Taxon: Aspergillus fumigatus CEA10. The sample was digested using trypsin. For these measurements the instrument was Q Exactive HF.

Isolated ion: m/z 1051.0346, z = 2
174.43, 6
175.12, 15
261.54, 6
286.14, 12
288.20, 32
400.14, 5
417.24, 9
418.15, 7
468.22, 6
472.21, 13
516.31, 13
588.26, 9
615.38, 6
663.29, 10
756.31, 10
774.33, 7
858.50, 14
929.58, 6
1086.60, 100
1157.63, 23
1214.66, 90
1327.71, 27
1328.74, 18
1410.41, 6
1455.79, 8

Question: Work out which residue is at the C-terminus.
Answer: Arginine (R).

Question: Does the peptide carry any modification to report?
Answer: No reportable modification.

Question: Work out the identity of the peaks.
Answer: y1 (175.12), y2 (288.20), y3 (417.24), y4 (516.31), y5 (615.38), y8 (858.50), y10 (1086.60), y11 (1157.63), y12 (1214.66), y14 (1455.79), b5 (472.21), b8 (774.33), b8-H2O (756.31), int. DIG (286.14), int. DSSQ (418.15)

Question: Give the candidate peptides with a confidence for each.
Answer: ADIGDSSQIGAPMSGVVVEIR
Probability correct: 0.99
Next best: none close

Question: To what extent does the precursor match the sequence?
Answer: Calc. m/z 1051.0333, error +1.2 ppm.

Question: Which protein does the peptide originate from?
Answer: Pyruvate carboxylase (KXV57_001557, A0A8H4IDC9), residues 1117 to 1137.

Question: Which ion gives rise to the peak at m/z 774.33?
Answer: That peak, m/z 774.33, is b8: the first 8 residues (ADIGDSSQ), charge 1+.